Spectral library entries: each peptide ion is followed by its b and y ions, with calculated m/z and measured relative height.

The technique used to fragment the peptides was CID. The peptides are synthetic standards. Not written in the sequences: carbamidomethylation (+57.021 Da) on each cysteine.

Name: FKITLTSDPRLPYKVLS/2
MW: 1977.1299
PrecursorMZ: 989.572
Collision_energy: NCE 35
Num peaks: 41
276.171 1 b2
318.202 1 y3
389.255 2 b3
446.297 1 y4
488.303 1 y8 2+
490.302 2 b4
502.277 1 b9 2+
536.829 1 y9 2+
580.327 1 b10 2+
594.343 1 y10 2+
603.386 5 b5
609.361 1 y5
685.396 1 b12 2+
688.383 1 y12 2+
704.434 3 b6
706.413 2 y6
766.927 2 b13 2+
791.466 2 b7
795.448 2 y14 2+
819.497 2 y7
830.975 10 b14 2+
851.991 2 y15 2+
880.509 32 b15 2+
906.493 68 b8
916.038 1 y16 2+
937.051 47 b16 2+
975.599 1 y8
1003.546 1 b9
1072.651 100 y9
1159.647 2 b10
1187.678 1 y10
1272.731 5 b11
1274.710 3 y11
1369.784 1 b12
1375.758 6 y12
1488.842 2 y13
1532.847 1 b13
1589.890 2 y14
1660.942 1 b14
1702.974 1 y15
1760.010 1 b15

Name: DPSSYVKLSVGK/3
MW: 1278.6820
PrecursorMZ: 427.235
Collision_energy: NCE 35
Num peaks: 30
147.113 2 y1
152.105 1 y3 2+
204.134 1 y2
213.087 12 b2
252.163 3 y5 2+
300.119 2 b3
303.203 2 y3
316.211 4 y6 2+
365.745 6 y7 2+
387.151 2 b4
389.193 55 b7 2+
390.235 7 y4
445.735 1 b8 2+
447.276 8 y8 2+
489.251 1 b9 2+
490.792 14 y9 2+
503.319 6 y5
534.308 100 y10 2+
538.785 1 b10 2+
550.214 1 b5
567.295 2 b11 2+
582.835 11 y11 2+
631.414 2 y6
649.283 3 b6
730.482 1 y7
777.378 1 b7
890.462 1 b8
893.545 1 y8
977.494 1 b9
980.578 1 y9

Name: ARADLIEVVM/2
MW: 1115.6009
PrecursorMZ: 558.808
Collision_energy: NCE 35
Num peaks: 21
228.146 1 b2
249.127 9 y2
264.150 1 b5 2+
299.183 1 b3
320.692 1 b6 2+
348.195 1 y3
385.214 1 b7 2+
414.210 1 b4
434.748 43 b8 2+
477.238 4 y4
484.282 100 b9 2+
523.289 1 y9 2+
527.294 2 b5
590.322 1 y5
640.378 6 b6
703.406 1 y6
769.420 7 b7
818.433 1 y7
868.489 32 b8
889.470 1 y8
967.557 12 b9